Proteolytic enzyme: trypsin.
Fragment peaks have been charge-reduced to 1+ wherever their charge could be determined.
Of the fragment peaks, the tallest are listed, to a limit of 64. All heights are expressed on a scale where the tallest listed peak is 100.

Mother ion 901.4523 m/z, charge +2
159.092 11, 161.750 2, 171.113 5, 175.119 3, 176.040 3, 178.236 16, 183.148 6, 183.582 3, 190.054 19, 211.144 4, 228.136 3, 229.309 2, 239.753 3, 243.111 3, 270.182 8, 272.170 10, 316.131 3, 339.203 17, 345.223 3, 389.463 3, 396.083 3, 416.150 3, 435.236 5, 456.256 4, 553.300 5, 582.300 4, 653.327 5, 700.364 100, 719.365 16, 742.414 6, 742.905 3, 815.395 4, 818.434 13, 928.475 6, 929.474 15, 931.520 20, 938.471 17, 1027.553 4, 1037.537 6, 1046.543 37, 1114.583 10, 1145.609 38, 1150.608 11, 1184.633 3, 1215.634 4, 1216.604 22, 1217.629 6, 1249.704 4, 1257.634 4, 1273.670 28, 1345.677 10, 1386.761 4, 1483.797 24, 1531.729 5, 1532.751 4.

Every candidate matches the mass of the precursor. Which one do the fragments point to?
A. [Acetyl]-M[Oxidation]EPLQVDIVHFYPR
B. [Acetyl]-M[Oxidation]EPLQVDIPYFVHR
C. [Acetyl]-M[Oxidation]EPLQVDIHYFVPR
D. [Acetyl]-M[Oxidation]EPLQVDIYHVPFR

A
Matched b and y ions stand at 15 for A, 11 for B, 12 for C and 11 for D.

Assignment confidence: high
Peak labels: y(1) +R at 175.119, y(2) +P at 272.170, y(3) +Y at 435.236, y(4) +F at 582.300, y(5) +H at 719.365, y(6) +V at 818.434, y(7) +I at 931.520, y(8) +D at 1046.543, y(9) +V at 1145.609, y(10) +Q at 1273.670, y(11) +L at 1386.761, y(12) +P at 1483.797, y(12)++ at 742.414, b(1) +[Acetyl]-M[Oxidation] at 190.054, b(3) +EP at 416.150, internal-PLQ at 339.203, internal-PLQVD at 553.300